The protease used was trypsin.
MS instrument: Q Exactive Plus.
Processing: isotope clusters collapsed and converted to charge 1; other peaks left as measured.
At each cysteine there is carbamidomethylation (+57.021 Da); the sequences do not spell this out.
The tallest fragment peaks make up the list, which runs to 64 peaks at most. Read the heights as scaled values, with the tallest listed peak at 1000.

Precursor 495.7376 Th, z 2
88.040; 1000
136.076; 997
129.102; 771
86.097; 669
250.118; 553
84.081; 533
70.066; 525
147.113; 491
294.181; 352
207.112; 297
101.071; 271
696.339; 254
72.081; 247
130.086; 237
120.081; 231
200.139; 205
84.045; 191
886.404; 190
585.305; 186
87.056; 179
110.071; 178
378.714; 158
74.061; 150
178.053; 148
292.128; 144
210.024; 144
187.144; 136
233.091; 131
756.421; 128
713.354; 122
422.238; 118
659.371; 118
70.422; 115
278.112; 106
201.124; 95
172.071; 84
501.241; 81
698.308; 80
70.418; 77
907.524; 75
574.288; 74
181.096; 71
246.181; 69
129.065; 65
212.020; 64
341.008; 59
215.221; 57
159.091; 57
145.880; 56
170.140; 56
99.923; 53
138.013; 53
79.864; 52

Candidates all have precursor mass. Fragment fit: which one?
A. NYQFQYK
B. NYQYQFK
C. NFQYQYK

Option B, NYQYQFK.

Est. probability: 99%
Annotated peaks:
* 147.113 = y1
* 294.181 = y2
* 422.238 = y3
* 585.305 = y4
* 713.354 = y5
* 278.112 = b2
* 129.102 = y1-H2O
* 130.086 = y1-NH3
* 696.339 = y5-NH3
* 87.056 = a1
* 250.118 = a2
* 84.045 = immonium Q-NH3
* 84.081 = immonium K-NH3
* 101.071 = immonium Q
* 120.081 = immonium F
* 136.076 = immonium Y